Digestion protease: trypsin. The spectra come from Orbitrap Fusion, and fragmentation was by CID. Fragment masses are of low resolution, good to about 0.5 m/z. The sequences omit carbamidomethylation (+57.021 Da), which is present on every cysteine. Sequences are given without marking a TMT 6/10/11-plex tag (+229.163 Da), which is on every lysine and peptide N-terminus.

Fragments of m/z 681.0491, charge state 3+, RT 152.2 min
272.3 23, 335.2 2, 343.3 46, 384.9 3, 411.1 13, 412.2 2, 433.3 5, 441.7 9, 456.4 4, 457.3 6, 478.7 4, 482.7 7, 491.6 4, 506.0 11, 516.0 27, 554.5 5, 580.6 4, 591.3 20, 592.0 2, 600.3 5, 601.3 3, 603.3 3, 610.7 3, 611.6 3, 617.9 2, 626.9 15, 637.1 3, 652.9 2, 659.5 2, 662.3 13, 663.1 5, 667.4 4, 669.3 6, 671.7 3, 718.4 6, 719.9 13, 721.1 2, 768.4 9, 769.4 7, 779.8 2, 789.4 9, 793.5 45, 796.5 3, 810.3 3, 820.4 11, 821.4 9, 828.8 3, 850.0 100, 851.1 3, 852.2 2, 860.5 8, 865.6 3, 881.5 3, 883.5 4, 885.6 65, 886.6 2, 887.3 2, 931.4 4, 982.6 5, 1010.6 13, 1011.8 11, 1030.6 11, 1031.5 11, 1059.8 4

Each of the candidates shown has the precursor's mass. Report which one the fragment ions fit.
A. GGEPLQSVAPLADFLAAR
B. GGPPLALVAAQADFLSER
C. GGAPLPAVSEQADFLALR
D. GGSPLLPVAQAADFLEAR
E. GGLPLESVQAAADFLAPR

Answer: E, GGLPLESVQAAADFLAPR.

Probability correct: 99%
Interpreted peaks:
y2 272.3
y3 343.3
y4 456.4
b4 554.5
b10^2 591.3
y5 603.3
b11^2 626.9
b12^2 662.3
b5 667.4
y6 718.4
b13^2 719.9
y7 789.4
b6 796.5
y8 860.5
b7-H2O 865.6
b7 883.5
b16^2 885.6
y9 931.4
b8 982.6